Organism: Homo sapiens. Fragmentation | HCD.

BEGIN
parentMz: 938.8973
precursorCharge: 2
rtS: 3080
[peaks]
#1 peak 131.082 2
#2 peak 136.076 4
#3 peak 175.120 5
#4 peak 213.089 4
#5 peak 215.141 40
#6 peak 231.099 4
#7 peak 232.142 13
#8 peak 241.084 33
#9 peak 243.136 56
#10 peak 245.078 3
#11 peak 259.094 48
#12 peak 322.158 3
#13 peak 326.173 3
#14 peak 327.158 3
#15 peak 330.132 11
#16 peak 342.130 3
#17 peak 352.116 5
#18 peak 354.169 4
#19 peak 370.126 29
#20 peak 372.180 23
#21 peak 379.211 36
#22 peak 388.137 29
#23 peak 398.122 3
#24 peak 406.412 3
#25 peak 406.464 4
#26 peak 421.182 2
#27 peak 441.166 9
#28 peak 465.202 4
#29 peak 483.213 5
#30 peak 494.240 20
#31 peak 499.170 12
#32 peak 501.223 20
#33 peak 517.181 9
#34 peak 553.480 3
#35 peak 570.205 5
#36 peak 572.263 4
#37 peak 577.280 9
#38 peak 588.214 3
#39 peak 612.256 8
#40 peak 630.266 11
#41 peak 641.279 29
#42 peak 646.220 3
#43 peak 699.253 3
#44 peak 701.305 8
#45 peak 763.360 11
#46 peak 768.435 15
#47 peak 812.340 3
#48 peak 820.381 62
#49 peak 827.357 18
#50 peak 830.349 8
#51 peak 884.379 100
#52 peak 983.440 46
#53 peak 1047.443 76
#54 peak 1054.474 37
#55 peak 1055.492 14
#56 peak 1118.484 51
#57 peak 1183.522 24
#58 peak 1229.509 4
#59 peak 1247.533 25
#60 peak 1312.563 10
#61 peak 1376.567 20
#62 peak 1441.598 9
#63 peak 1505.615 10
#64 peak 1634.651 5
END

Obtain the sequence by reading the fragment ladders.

The precursor at m/z 938.8973, charge 2+, has a neutral mass of 1875.780 Da.

y series, read from the C-terminus, starting from water plus a proton (19.018):
y1 175.120: +156.102 = R
y2 232.142: +57.022 = G
y3 379.211: +147.069 = F
y4 494.240: +115.029 = D
y5 641.279: +147.039 = M(+15.99)
y6 827.357: +186.078 = W
y7 884.379: +57.022 = G
y8 1047.443: +163.064 = Y
y9 1118.484: +71.041 = A
y10 1247.533: +129.049 = E
y11 1376.567: +129.034 = E
y12 1505.615: +129.048 = E
y13 1634.651: +129.036 = E
MH+ exceeds the last y ion by 242.14, corresponding to a gap that could be E + L/I, or K + N

b ions: N-terminus first, starting mass one proton (1.007):
b2 243.136: +242.129 = a gap that could be E + L/I, or K + N
b3 372.180: +129.044 = E
b4 501.223: +129.043 = E
b5 630.266: +129.043 = E
b7 830.349: +200.083 = a gap that could be A + E

Partial sequence: <gap 242.129>EEEEAYGWM(ox)DFGR.

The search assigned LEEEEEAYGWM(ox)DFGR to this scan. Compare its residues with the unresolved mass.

Gap 242.129 -> LE (242.127)
Calculated mass 1875.762 Da; observed 1875.780 Da.

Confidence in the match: 99%
Annotated peaks: imm Y at 136.076, y1 at 175.120, a2 at 215.141, EE-28 internal at 231.099, y2 at 232.142, EE-18 internal at 241.084, b2 at 243.136, EE internal at 259.094, EEA internal at 330.132, b3-18 at 354.169, EEE-18 internal at 370.126, b3 at 372.180, y3 at 379.211, EEE internal at 388.137, b4-18 at 483.213, y4 at 494.240, b4 at 501.223, EEEE internal at 517.181, y5-64 at 577.280, b5-18 at 612.256, b5 at 630.266, y5 at 641.279, y6-64 at 763.360, b7-18 at 812.340, y7-64 at 820.381, y6 at 827.357, b7 at 830.349, y7 at 884.379, y8-64 at 983.440, y8 at 1047.443, y9 at 1118.484, y10-64 at 1183.522, y10-18 at 1229.509, y10 at 1247.533, y11-64 at 1312.563, y11 at 1376.567, y12 at 1505.615, y13 at 1634.651